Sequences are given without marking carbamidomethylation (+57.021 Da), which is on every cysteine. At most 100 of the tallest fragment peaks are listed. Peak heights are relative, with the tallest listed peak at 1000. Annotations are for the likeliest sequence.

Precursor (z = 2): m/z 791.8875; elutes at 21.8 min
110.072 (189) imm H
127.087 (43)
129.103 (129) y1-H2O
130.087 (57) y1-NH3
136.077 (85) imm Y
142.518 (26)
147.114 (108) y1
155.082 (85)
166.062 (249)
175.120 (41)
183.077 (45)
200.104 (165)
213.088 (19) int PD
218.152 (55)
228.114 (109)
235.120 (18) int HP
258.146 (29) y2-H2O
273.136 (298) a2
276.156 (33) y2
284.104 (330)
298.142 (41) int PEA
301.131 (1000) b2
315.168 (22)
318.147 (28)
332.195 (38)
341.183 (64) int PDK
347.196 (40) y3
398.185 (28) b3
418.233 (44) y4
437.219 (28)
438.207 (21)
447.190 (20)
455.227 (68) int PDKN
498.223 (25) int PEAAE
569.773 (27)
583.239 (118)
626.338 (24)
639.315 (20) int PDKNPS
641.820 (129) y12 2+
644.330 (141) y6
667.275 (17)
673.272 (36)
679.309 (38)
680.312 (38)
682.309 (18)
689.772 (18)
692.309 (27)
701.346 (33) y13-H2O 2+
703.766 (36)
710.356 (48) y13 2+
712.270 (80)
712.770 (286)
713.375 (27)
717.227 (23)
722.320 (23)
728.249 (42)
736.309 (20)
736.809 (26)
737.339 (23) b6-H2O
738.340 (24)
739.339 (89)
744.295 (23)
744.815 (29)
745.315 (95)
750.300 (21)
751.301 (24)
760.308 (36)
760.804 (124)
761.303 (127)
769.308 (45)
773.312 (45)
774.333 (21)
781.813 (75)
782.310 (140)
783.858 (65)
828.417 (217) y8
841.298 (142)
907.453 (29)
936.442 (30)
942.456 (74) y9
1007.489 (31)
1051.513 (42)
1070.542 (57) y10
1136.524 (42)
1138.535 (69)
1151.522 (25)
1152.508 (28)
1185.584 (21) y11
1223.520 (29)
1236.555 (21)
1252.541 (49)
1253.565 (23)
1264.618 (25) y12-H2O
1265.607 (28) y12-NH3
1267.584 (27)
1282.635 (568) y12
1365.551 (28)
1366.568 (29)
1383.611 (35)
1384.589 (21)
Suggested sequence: YHPDKNPSPEAAEK, highly likely
PTMs: none; Molecular formula: C69H103N19O24; Calculated monoisotopic mass: 1581.7423 Da; Precursor mass error: +11.4 ppm; Backbone bonds with an ion: 11 of 13; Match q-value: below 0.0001; Protein match: Type I HSP40 co-chaperone (YDJ1, A0A1D8PSQ3); Position in protein: 33-46; Species: Candida albicans

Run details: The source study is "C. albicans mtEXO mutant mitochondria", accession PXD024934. This one is from Candida albicans. Sample conditions: material: isolated mitochondria; extract: FASP trypsin digest. Peptides were produced with trypsin as the protease. The fragmentation method was HCD, and the measurements were made on LTQ Orbitrap Elite.